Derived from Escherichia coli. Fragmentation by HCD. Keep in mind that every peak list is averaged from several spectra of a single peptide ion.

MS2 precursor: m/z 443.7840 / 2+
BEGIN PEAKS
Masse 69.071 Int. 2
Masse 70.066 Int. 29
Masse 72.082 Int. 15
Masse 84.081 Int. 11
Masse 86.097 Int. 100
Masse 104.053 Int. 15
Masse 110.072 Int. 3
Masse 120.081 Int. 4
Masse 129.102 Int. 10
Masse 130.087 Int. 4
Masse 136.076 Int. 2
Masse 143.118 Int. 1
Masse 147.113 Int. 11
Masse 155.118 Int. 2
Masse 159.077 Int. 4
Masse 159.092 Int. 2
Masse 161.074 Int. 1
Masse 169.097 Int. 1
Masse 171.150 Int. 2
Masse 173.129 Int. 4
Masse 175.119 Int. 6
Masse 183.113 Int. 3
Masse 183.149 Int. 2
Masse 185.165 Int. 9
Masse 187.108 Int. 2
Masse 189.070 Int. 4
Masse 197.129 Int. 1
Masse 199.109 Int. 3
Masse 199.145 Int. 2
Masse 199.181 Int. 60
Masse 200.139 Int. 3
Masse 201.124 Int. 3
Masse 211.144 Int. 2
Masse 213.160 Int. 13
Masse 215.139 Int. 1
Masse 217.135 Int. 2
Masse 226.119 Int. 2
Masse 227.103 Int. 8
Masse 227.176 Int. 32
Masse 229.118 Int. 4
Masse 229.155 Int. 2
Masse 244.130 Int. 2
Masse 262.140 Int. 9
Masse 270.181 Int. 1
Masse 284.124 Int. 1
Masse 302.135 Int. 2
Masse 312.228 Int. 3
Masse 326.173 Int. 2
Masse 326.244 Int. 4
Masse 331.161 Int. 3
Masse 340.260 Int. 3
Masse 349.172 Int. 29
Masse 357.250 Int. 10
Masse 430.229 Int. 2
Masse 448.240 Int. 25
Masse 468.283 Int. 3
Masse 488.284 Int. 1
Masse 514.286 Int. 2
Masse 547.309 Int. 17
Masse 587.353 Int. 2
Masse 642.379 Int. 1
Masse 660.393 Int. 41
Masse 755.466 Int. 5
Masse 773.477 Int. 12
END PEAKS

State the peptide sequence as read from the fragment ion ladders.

Neutral precursor mass: 885.553 Da, from m/z 443.7840 at charge 2+.

Stepping through the y ions from the C-terminus, beginning from water plus a proton (19.018):
y1 147.113: +128.095 = K
y2 262.140: +115.027 = D
y3 349.172: +87.032 = S
y4 448.240: +99.068 = V
y5 547.309: +99.069 = V
y6 660.393: +113.084 = L/I
y7 773.477: +113.084 = L/I
Gap between the last y ion and the whole peptide (MH+): 113.08 = L/I

We read the b series from the N-terminus, starting from a proton (1.007):
b2 227.176: +226.169 = tentatively L/I + L/I
b3 340.260: +113.084 = L/I

It matches ILLVVSDK, which is 885.554 Da by calculation. The mass differences alone cannot distinguish L from I.

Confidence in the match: very strong
Assignments: 72.082 = V immonium, 84.081 = K-NH3 immonium, 86.097 = L/I immonium, 129.102 = y1-H2O, 130.087 = y1-NH3, 147.113 = y1, 169.097 = internal-VS-H2O, 171.150 = internal-VV-CO, 185.165 = internal-LV-CO, 187.108 = internal-VS, 199.145 = internal-VV, 199.181 = a2, 213.160 = internal-LV, 227.176 = b2, 244.130 = y2-H2O, 262.140 = y2, 284.124 = internal-VSD-H2O, 302.135 = internal-VSD, 312.228 = internal-LVV, 326.244 = internal-LLV, 331.161 = y3-H2O, 340.260 = b3, 349.172 = y3, 430.229 = y4-H2O, 448.240 = y4, 547.309 = y5, 642.379 = y6-H2O, 660.393 = y6, 755.466 = y7-H2O, 773.477 = y7